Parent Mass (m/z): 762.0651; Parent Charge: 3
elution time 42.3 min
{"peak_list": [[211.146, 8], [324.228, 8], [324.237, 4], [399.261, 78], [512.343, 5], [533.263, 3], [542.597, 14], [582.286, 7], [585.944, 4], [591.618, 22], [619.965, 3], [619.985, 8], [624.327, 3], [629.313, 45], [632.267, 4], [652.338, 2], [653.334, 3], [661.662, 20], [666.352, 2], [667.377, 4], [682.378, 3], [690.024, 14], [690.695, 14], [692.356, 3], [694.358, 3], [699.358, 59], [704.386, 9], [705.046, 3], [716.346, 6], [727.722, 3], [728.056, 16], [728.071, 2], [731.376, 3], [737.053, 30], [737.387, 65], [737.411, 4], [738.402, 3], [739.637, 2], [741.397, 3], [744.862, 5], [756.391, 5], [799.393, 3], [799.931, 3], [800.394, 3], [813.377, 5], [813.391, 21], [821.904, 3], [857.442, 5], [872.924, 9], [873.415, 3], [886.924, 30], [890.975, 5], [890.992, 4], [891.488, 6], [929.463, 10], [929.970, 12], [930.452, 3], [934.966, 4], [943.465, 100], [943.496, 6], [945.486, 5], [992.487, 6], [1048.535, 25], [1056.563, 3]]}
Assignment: [Acetyl]-MDSKQQTVRLSDGHFIPILG (fairly high)
Formula: C100H162N28O31S | Theoretical neutral mass: 2283.1682 Da | Mass error: +2.3 ppm | Explained intensity: 38% | Bonds covered: 8 of 19 | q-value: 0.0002 | Residues the ladder does not order: M1-K4, Q6-D12, P17-I18, L19-G20
Peak assignments:
| m/z | ion |
|---|---|
| 399.261 | y4 |
| 512.343 | y5 |
| 890.992 | y16^2 |
| 632.267 | b5 |
| 716.346 | b12^2 |
| 744.862 | b13^2 |
| 813.391 | b14^2 |
| 886.924 | b15^2 |
| 943.465 | b16^2 |
| 1048.535 | b18^2 |
| 756.391 | precursor-NH3^3 |
| 324.228 | internal IPI |
| 891.488 | y16^2 13C |

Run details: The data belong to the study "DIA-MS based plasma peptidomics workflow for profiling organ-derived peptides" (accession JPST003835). The sample comes from Mus musculus. Sample conditions: material: liver; extract: endogenous peptide extract. No protease was added before measurement. Acquired on timsTOF HT.